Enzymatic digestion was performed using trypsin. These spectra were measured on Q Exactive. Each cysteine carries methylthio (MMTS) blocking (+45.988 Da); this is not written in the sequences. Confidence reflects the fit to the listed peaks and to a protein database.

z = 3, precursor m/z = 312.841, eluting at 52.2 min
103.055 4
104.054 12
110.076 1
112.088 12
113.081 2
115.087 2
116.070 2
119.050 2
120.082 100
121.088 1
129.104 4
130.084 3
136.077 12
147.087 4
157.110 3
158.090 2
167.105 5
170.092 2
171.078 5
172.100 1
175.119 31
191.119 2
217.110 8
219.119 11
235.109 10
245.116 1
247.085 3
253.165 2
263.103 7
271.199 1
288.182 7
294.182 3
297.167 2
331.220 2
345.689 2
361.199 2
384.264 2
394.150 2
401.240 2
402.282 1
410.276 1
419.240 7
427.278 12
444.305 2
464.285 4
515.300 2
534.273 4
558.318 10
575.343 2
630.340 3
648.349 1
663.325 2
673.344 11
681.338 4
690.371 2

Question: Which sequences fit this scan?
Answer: VFDMLRR
Certainty: 0.98

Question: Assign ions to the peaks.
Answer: imm(F) at 120.08; y1+ at 175.12; imm(R-NH3) at 112.09; y3-NH3+ at 427.28; imm(M) at 104.05; y5-NH3+ at 673.34; y4-NH3+ at 558.32; int(FD-CO) at 235.11; int(FD) at 263.10; y1-H2O+ at 157.11; y1-NH3+ at 158.09; y3+ at 444.31; y5+ at 690.37; y4+ at 575.34; y2+ at 331.22; y5++ at 345.69